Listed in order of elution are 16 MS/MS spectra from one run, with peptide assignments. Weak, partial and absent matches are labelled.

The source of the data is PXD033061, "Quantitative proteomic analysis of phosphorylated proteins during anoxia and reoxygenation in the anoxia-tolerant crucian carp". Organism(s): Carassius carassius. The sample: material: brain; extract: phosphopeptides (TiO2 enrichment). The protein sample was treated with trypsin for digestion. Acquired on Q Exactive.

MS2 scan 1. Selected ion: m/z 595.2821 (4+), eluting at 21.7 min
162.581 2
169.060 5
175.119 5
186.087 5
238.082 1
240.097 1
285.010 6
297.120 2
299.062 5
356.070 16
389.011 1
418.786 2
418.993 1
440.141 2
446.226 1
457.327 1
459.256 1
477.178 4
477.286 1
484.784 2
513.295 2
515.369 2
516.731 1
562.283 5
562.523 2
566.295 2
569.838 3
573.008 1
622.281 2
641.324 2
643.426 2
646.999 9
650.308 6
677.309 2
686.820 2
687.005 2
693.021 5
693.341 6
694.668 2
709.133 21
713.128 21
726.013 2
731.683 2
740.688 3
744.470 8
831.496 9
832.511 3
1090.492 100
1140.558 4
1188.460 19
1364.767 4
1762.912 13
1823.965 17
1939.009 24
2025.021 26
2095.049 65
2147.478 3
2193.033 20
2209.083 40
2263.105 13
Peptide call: ANSS[Phospho]DSERSPELGHSTQVLRK
Probability correct: 55%
Not ruled out: ANS[Phospho]SDSERSPELGHSTQVLRK [35%]; ANSSDSERS[Phospho]PELGHSTQVLRK [5%]
The site of the modification is ambiguous.
From protein: Phosphofurin acidic cluster sorting protein 1-like isoform X1 (LOC113096680, A0A6P6P9I1) | Position in protein: 457-477
Matched peaks for the leading candidate:
169.060  b2-NH3
186.087  b2
484.784  y8 2+
513.295  y9 2+
515.369  y4
569.838  y10 2+
643.426  y5
646.999  y17 3+
731.683  y19 3+
744.470  y6
831.496  y7
1364.767  y12
1823.965  y16
1939.009  y17
2095.049  y19-H3PO4
2193.033  y19
2209.083  y20-H3PO4

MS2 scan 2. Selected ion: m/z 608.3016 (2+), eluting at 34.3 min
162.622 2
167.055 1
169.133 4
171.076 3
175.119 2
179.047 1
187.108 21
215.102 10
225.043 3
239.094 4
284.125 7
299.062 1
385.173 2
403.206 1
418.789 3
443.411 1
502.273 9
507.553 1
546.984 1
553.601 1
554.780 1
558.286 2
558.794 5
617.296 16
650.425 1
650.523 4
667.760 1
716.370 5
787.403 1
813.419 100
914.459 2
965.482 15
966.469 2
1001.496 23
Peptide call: DVSTPVDVNNR
Probability correct: 99%
Modified residues: none | Explained intensity: 76% | Bond coverage: 8 of 10 | From protein: T-complex protein 1 subunit gamma (cct3, A0A6P6R3A0) | Position in protein: 138-148
Matched peaks:
175.119  y1
187.108  a2
215.102  b2
284.125  b3-H2O
385.173  b4-H2O
403.206  y3
502.273  y4
617.296  y5
716.370  y6
813.419  y7
914.459  y8
1001.496  y9

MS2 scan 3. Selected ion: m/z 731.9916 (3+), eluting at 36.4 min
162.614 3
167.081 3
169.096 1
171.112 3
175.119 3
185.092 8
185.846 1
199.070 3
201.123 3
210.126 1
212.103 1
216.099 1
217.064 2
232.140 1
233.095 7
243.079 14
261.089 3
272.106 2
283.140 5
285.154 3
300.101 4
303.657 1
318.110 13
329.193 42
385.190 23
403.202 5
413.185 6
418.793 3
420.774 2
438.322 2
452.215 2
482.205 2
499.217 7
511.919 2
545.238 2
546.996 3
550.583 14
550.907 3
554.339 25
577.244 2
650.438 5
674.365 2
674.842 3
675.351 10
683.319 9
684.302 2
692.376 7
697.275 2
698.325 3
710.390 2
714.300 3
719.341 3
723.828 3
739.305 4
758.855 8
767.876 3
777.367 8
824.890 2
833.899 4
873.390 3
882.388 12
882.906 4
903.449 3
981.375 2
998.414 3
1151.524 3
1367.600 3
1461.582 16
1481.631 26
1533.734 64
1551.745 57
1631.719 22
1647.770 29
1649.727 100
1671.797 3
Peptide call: EMGINPANTDNTQSS[Phospho]PKPGR
Probability correct: 75%
Not ruled out: EMGINPANTDNTQS[Phospho]SPKPGR [20%]
The site of the modification is ambiguous.
From protein: Drebrin-like b isoform X1 (dbnlb, A0A6P6PZS7) | Position in protein: 297-316
Matched peaks for the leading candidate:
169.096  PA internal
171.112  GI internal
175.119  y1
212.103  NP internal
216.099  NT internal
232.140  y2
233.095  a2
243.079  b2-H2O
261.089  b2
283.140  NPA internal
285.154  GIN internal
300.101  b3-H2O
318.110  b3
329.193  y3
413.185  b4-H2O
499.217  PANTD internal
545.238  b5
554.339  y5
684.302  y12 2+
710.390  y7-H3PO4
873.390  y16-H2O 2+
882.388  y16 2+
1151.524  y10
1367.600  y12
1481.631  y13
1551.745  y15-H3PO4
1631.719  y15-H2O
1649.727  y15

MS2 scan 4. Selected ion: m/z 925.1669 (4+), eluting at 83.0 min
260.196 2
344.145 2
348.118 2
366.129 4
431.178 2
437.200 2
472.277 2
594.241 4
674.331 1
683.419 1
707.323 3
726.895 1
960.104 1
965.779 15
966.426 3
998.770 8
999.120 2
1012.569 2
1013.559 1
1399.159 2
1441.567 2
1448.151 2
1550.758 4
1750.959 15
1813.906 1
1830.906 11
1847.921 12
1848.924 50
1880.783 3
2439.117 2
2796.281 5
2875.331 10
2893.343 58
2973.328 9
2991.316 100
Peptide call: YSDVEIPPSATGYSYAEDSDSGARS[Phospho]PLKHSFQR
Probability correct: 45%
Not ruled out: YSDVEIPPSATGYSYAEDSDS[Phospho]GARSPLKHSFQR [15%]
The site of the modification is ambiguous.
Matched peaks for the leading candidate:
344.145  DVE internal
348.118  b3-H2O
366.129  b3
431.178  SDVE internal
594.241  b5
674.331  y5
707.323  b6
726.895  y13-H3PO4 2+
1012.569  y8
1550.758  y13
2796.281  y26-H3PO4
2893.343  y27-H3PO4
2973.328  y27-H2O
2991.316  y27

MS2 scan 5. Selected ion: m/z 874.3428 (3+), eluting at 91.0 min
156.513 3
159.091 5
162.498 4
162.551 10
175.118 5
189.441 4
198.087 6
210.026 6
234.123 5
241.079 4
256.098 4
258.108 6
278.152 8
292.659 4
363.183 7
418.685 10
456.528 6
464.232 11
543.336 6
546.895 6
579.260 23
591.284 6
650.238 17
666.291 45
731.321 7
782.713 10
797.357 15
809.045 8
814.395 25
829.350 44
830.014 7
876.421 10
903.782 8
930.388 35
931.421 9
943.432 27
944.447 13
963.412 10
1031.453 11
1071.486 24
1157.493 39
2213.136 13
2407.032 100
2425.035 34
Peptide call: KVAEQEEEQS[Phospho]QGS[Phospho]TTYSDWMK
Probability correct: 98%
Modified residues: phosphorylation on S10 and phosphorylation on S13 | Explained intensity: 48% | Bond coverage: 10 of 20
Matched peaks:
159.091  immonium W
258.108  EQ internal
278.152  y2
464.232  y3
579.260  y4
666.291  y5
797.357  b7-NH3
814.395  b7
829.350  y6
930.388  y7
943.432  b8
1031.453  y8
1071.486  b9
1157.493  y10-H3PO4

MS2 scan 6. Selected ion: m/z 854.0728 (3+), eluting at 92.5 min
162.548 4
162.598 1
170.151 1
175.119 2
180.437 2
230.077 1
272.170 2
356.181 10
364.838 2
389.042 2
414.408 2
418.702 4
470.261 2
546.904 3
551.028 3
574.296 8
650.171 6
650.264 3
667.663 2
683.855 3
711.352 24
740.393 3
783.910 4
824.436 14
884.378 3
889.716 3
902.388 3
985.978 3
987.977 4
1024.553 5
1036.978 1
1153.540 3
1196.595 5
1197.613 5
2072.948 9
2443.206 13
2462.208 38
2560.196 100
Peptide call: TSSLVHS[Phospho]DSSLGLGDSLLHNSTPR
Probability correct: 60%
Not ruled out: TSSLVHSDS[Phospho]SLGLGDSLLHNSTPR [25%]
The site of the modification is ambiguous.
From protein: Echinoderm microtubule-associated protein-like 4 (LOC113057239, A0A6P6L6V1) | Position in protein: 911-934
Matched peaks for the leading candidate:
175.119  y1
272.170  y2
356.181  y6 2+
470.261  b5-H2O
574.296  y5
683.855  y13 2+
711.352  y6
740.393  y14 2+
783.910  y15 2+
824.436  y7
987.977  y19-H3PO4 2+
1024.553  y9
1036.978  y19 2+
1153.540  b12-H3PO4
1196.595  y11
2072.948  y19
2560.196  precursor

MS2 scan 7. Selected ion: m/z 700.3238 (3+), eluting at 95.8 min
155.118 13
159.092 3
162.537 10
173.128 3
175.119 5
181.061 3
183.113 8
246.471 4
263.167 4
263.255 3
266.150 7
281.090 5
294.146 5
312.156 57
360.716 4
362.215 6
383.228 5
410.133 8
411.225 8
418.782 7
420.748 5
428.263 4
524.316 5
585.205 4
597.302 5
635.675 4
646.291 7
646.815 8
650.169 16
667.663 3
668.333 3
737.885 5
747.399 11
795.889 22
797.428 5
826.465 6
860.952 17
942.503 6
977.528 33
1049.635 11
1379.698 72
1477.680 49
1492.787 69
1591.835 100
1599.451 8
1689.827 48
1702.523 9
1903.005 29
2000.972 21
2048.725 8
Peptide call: S[Phospho]LEVLSVTDQGS[Phospho]PTPPRR
Probability correct: 85%
Not ruled out: S[Phospho]LEVLSVT[Phospho]DQGSPTPPRR [10%]; S[Phospho]LEVLSVTDQGSPT[Phospho]PPRR [5%]
The site of the modification is ambiguous.
Modified residues: phosphorylation on S1 and phosphorylation on S12 | Explained intensity: 70% | Bond coverage: 8 of 17 | From protein: Serine/threonine-protein kinase BRSK1 isoform X1 (brsk1b, A0A6P6JR59) | Position in protein: 381-398
Matched peaks for the leading candidate:
175.119  y1
183.113  b2-H3PO4
263.167  y4 2+
281.090  b2
312.156  b3-H3PO4
362.215  y6 2+
410.133  b3
411.225  b4-H3PO4
597.302  y11-H3PO4 2+
646.291  y11 2+
667.663  precursor-H3PO4 3+
795.889  y14 2+
860.952  y16-H3PO4 2+
977.528  y9-H3PO4
1379.698  y13-H3PO4
1477.680  y13
1492.787  y14-H3PO4
1591.835  y15-H3PO4
1689.827  y15

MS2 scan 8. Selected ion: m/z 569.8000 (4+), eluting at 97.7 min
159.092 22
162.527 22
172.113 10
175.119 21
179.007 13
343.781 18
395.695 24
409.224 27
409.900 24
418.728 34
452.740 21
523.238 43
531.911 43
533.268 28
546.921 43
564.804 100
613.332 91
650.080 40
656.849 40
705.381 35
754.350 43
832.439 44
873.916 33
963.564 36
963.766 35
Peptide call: LGSPHFDIPSPPSLSLQGDRR
Probability correct: 90%
Modified residues: none | Explained intensity: 40% | Bond coverage: 6 of 20 | From protein: Beta-1-syntrophin-like (LOC113116317, A0A6P6R584) | Position in protein: 200-220
Matched peaks:
175.119  y1
409.224  y11 3+
564.804  y10 2+
613.332  y11 2+
656.849  y12 2+
705.381  y13 2+
754.350  b7

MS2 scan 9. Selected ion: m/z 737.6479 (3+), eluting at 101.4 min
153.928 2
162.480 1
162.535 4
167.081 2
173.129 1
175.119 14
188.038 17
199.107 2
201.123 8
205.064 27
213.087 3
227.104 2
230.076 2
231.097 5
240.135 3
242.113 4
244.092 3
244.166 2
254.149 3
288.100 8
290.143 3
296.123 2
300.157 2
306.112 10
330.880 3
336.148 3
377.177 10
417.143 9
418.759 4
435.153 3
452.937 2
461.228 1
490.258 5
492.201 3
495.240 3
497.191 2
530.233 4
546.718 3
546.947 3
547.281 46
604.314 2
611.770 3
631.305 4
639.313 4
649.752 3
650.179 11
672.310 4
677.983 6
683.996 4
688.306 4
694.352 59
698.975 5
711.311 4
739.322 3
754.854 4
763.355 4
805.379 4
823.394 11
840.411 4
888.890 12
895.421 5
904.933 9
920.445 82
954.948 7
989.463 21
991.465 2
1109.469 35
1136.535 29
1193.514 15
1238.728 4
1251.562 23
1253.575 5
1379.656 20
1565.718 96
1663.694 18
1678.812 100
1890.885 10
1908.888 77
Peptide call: GM[Oxidation]TELGEKDFS[Phospho]PEFGLSDR
Probability correct: 99%
Modified residues: oxidation on M2 and phosphorylation on S11 | Explained intensity: 80% | Bond coverage: 13 of 18
Matched peaks:
173.129  LS-CO internal
175.119  y1
199.107  PE-CO internal
201.123  LS internal
205.064  b2
213.087  TE-H2O internal
227.104  PE internal
231.097  TE internal
242.113  b3-CH4SO
288.100  b3-H2O
290.143  y2
300.157  ELG internal
306.112  b3
377.177  y3
417.143  b4-H2O
435.153  b4
490.258  y4
495.240  y9-H3PO4 2+
530.233  b5-H2O
547.281  y5
631.305  PEFGLS internal
694.352  y6
739.322  y12 2+
754.854  y13-H3PO4 2+
805.379  y7-H2O
823.394  y7
888.890  y15 2+
920.445  y8
954.948  y17-H3PO4 2+
989.463  y9-H3PO4
1136.535  y10-H3PO4
1193.514  b11-H3PO4
1251.562  y11-H3PO4
1379.656  y12-H3PO4
1565.718  y14-H3PO4
1663.694  y14
1678.812  y15-H3PO4
1908.888  y17-H3PO4

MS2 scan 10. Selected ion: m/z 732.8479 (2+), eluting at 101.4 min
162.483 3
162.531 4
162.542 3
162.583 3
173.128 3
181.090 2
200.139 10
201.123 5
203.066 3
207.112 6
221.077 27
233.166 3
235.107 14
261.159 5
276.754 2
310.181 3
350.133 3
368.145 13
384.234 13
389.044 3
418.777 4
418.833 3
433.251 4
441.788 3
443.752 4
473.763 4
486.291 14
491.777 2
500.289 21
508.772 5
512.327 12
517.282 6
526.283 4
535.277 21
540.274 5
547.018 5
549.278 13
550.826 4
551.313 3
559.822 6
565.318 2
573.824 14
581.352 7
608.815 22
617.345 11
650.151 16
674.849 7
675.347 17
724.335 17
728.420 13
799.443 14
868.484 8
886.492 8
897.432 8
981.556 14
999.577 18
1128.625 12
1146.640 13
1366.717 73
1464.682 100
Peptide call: NLRKS[Phospho]FASLFSD
Probability correct: 99%
Modified residues: phosphorylation on S5 | Explained intensity: 50% | Bond coverage: 5 of 11
Matched peaks:
200.139  a2
203.066  y2-H2O
221.077  y2
350.133  y3-H2O
368.145  y3
384.234  b3
443.752  b8-H3PO4 2+
500.289  b9-H3PO4 2+
512.327  b4
540.274  b9-H2O 2+
549.278  b9 2+
573.824  b10-H3PO4 2+
581.352  b5-H3PO4
617.345  b11-H3PO4 2+
724.335  precursor-NH3 2+
728.420  b6-H3PO4
886.492  b8-H3PO4
897.432  b7
999.577  b9-H3PO4
1146.640  b10-H3PO4
1464.682  precursor

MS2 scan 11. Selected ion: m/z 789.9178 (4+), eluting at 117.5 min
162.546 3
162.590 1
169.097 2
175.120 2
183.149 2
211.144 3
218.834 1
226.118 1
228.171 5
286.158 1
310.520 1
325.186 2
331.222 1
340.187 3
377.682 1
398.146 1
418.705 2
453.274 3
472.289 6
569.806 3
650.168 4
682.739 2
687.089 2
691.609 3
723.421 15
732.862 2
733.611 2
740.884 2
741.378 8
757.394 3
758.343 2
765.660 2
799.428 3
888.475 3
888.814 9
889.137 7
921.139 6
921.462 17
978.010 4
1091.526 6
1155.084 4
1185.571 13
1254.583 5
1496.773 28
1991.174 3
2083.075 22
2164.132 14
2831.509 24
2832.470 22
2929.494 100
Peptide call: VKPAPLEIKPLAEWEEYTAPVRS[Phospho]PVTR
Probability correct: 70%
Not ruled out: VKPAPLEIKPLAEWEEY[Phospho]TAPVRSPVTR [15%]; VKPAPLEIKPLAEWEEYT[Phospho]APVRSPVTR [5%]
The site of the modification is ambiguous.
Matched peaks for the leading candidate:
169.097  PA internal
175.120  y1
211.144  b2-NH3
228.171  b2
340.187  PLE internal
453.274  PLEI internal
472.289  y4
921.139  y23 3+
1155.084  y19 2+
2083.075  y18-H3PO4
2831.509  y25-H3PO4
2929.494  y25

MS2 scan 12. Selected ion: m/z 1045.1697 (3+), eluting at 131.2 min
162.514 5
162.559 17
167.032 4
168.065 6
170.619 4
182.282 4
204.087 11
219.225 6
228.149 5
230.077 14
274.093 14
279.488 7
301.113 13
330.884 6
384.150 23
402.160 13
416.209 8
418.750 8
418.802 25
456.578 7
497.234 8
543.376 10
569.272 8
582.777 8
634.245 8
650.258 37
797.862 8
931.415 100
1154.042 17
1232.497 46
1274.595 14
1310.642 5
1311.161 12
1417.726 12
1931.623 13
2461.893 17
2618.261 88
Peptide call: DNATLAQLLQDKLDAYKADDPTMGEGPDK
Probability correct: 90%
Modified residues: none | Explained intensity: 43% | Bond coverage: 9 of 28
Matched peaks:
230.077  b2
301.113  b3
384.150  b4-H2O
402.160  b4
416.209  y4
497.234  b5-H2O
797.862  y15 2+
931.415  y9
1154.042  y21 2+
1232.497  y12
1274.595  y23 2+

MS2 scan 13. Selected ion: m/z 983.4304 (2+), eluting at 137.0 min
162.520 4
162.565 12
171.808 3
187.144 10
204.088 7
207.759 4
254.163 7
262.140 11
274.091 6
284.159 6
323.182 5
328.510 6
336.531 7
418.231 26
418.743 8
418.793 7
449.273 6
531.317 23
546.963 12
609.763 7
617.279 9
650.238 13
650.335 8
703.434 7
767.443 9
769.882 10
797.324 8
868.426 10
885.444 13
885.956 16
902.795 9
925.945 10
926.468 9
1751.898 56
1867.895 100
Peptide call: T[Phospho]LSTSGES[Phospho]LYHVLGVDK
Probability correct: 20%
Not ruled out: TLS[Phospho]TSGES[Phospho]LYHVLGVDK [15%]; T[Phospho]LSTS[Phospho]GESLYHVLGVDK [5%]; T[Phospho]LSTSGESLY[Phospho]HVLGVDK [5%]
The site of the modification is ambiguous.
Matched peaks for the leading candidate:
262.140  y2
284.159  b3-H3PO4
418.231  y4
531.317  y5
767.443  y7

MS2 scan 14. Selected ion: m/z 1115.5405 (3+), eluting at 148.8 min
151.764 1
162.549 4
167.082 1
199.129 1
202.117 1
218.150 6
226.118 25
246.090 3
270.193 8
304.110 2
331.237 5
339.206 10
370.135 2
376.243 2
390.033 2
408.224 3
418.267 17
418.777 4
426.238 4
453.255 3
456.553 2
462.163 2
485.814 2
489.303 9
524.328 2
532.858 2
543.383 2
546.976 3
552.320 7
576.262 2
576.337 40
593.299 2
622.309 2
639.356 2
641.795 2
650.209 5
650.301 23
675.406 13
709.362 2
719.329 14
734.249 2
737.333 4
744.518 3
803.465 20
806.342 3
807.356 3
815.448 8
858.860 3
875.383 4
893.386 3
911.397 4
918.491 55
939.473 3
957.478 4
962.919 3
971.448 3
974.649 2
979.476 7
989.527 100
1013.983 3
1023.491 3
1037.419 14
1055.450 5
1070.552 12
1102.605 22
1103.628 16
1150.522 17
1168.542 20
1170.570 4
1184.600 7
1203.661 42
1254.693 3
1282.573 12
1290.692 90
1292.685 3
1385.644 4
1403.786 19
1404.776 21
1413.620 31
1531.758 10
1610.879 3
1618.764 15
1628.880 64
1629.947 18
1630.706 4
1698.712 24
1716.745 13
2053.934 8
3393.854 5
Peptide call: RLS[Phospho]NVSSSGSINMTDSPQLSTLADQVSASLAK
Probability correct: 99%
Modified residues: phosphorylation on S3 | Explained intensity: 79% | Bond coverage: 22 of 31 | From protein: Microtubule-associated protein tau-like isoform X1 (LOC113048151, A0A6P6K088) | Position in protein: 678-709
Matched peaks:
218.150  y2
226.118  PQ internal
246.090  NM internal
270.193  b2
331.237  y3
418.267  y4
426.238  SPQL internal
453.255  b4-H3PO4
462.163  NMTD internal
489.303  y5
552.320  b5-H3PO4
576.262  b11-NH3 2+
576.337  y6
622.309  a5
639.356  b6-H3PO4
641.795  b12 2+
650.301  b5
675.406  y7
719.329  b6-H2O
737.333  b6
803.465  y8
858.860  b16 2+
893.386  b8-H2O
911.397  b8
918.491  y9
957.478  b10-H3PO4
962.919  b18-NH3 2+
989.527  y10
1055.450  b10
1070.552  b11-H3PO4
1102.605  y11
1150.522  b11-H2O
1168.542  b11
1184.600  b12-H3PO4
1203.661  y12
1282.573  b12
1290.692  y13
1403.786  y14
1413.620  b13
1610.879  y16-H2O
1618.764  b16-H3PO4
1628.880  y16
1698.712  b16-H2O
1716.745  b16

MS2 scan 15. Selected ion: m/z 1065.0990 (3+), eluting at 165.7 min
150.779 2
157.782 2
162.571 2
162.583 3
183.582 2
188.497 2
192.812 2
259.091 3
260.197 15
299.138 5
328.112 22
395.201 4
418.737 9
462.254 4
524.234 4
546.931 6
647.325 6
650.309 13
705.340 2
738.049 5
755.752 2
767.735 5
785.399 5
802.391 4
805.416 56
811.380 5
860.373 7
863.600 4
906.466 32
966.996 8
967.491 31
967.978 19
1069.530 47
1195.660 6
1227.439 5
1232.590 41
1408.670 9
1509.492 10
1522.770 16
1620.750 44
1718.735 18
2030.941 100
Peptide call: S[Phospho]AGPEEEES[Phospho]GSEEEILQYYTPAELGYR
Probability correct: 25%
Not ruled out: S[Phospho]AGPEEEESGS[Phospho]EEEILQYYTPAELGYR [25%]
The site of the modification is ambiguous.
Matched peaks for the leading candidate:
395.201  y3
785.399  y13-NH3 2+
805.416  y7
906.466  y8
1069.530  y9
1232.590  y10
1509.492  b14-H3PO4

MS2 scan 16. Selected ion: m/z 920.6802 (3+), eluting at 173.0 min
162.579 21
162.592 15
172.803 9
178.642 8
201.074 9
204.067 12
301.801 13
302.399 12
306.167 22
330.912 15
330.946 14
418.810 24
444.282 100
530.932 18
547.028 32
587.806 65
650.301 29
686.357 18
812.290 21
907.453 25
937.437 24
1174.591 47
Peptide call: [Gln->pyro-Glu]-QGSIDS[Phospho]DMEDS[Phospho]DYPYNENIPSIK
Probability correct: 15%
Not ruled out: [Gln->pyro-Glu]-QGS[Phospho]IDSDMEDS[Phospho]DYPYNENIPSIK [15%]; [Gln->pyro-Glu]-QGS[Phospho]IDS[Phospho]DMEDSDYPYNENIPSIK [15%]; [Gln->pyro-Glu]-QGSIDSDMEDS[Phospho]DY[Phospho]PYNENIPSIK [5%]
The site of the modification is ambiguous.
Matched peaks for the leading candidate:
444.282  y4
587.806  y10 2+
1174.591  y10